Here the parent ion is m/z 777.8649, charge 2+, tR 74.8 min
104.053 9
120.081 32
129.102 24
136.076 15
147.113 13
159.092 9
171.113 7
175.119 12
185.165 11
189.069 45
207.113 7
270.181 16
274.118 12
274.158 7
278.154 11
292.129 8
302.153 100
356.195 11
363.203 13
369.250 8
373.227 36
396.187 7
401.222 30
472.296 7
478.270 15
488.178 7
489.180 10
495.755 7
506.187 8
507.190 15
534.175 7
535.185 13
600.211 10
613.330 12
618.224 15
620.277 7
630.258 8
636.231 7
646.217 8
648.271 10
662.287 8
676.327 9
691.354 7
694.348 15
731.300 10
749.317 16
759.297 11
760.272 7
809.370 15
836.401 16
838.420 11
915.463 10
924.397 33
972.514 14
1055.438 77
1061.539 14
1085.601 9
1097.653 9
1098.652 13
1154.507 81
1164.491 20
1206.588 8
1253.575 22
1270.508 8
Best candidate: MGLVVMDDSESIMK, probability 99%
PTMs: none
Error: +0.8 ppm
Backbone bonds with an ion: 11 of 13
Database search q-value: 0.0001
Species: Vibrio cholerae
Observed mass: 1553.715 Da
Marked peaks:
302.15: b3
1154.51: y10
1055.44: y9
189.07: b2
373.23: y3-18
924.40: y8
401.22: b4
129.10: y1-18
1253.58: y11
1164.49: b11
270.18: internal GLV
478.27: y4
694.35: y6
809.37: y7
147.11: y1
278.15: y2
104.05: M immonium
676.33: y6-18
369.25: internal GLVV
396.19: y7-18^2
274.16: a3
171.11: internal GL

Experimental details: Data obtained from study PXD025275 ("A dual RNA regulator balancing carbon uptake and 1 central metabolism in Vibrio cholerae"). Species sampled: Vibrio cholerae O1 biovar El Tor str. N16961. Conditions of this sample: material: cell lysate immunoprecipitate; genotype: wild type with empty vector control; treatment: anti-FLAG pull-down; medium: LB; time: mid-log phase. Peptides were produced with trypsin as the protease. Note that the data were acquired on Q Exactive Plus with HCD fragmentation.